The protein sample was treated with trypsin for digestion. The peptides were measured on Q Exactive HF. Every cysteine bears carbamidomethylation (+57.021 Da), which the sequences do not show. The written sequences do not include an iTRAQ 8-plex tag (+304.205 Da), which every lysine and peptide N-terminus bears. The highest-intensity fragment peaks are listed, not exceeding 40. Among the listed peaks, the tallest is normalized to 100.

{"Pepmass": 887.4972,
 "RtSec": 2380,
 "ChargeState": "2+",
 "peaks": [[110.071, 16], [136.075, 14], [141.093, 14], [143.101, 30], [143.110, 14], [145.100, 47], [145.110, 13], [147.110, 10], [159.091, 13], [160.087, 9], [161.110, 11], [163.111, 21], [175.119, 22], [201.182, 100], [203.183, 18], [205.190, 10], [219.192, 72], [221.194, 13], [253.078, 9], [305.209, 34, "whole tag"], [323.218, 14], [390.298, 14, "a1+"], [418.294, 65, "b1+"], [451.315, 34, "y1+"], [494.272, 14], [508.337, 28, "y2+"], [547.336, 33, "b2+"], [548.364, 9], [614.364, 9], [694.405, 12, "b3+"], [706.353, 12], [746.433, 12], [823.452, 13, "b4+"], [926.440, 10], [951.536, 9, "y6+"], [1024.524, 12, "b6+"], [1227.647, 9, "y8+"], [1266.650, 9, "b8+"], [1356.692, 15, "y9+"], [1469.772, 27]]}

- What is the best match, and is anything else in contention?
  IEFESNLEGK (very high, 99%)

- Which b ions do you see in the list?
  b1, b2, b3, b4, b6 and b8.

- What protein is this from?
  Laminin subunit alpha (C7M84_002668, A0A423TQC0), residues 1028 to 1037.